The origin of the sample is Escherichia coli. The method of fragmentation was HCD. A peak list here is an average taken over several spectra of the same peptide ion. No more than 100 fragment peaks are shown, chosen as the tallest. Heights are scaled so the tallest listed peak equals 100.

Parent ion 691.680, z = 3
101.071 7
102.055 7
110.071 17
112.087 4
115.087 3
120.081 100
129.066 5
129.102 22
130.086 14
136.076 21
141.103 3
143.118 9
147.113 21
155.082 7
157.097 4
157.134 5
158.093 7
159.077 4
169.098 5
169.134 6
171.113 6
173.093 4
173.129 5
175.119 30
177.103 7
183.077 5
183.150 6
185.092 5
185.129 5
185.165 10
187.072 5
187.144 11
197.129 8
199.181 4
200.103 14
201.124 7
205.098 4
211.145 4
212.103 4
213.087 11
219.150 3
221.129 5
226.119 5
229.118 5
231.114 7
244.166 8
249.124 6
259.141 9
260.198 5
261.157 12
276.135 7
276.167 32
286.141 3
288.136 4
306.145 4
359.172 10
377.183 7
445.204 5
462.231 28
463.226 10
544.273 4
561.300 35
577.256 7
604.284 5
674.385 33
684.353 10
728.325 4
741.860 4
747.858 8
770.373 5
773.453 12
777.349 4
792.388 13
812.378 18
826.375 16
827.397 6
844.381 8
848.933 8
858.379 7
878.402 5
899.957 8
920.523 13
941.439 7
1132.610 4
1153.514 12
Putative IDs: {"AGFTITDVNPDFVIVGETR + a sodium ion in place of a proton (+21.982 Da) (site open)": "confident"}
Source protein: Ribonucleotide monophosphatase NagD (nagD, P0AF24) | Position in protein: 102-120 | Protein's organism: Escherichia coli
Matched peaks:
- 101.071: a2
- 102.055: immonium E
- 112.087: immonium R-NH3
- 120.081: immonium F
- 129.066: b2
- 129.102: internal VG-CO
- 157.097: internal VG
- 158.093: y1-NH3
- 159.077: internal GE-CO
- 175.119: y1
- 177.103: internal GF-CO
- 185.092: internal PD-CO
- 187.072: internal GE
- 205.098: internal GF
- 212.103: internal NP
- 213.087: internal PD
- 221.129: internal FT-CO
- 231.114: internal FT-H2O
- 249.124: internal FT
- 259.141: y2-NH3
- 276.135: b3
- 276.167: y2
- 286.141: internal VGE
- 288.136: internal GFT-H2O
- 306.145: internal GFT
- 359.172: b4-H2O
- 377.183: b4
- 445.204: y4-NH3
- 462.231: y4
- 544.273: y5-NH3
- 561.300: y5
- 674.385: y6
- 728.325: b7
- 741.860: y13²⁺
- 773.453: y7
- 792.388: y14²⁺
- 827.397: b8
- 848.933: y15²⁺
- 920.523: y8
- 941.439: b9
- 1132.610: y10
- 1153.514: b11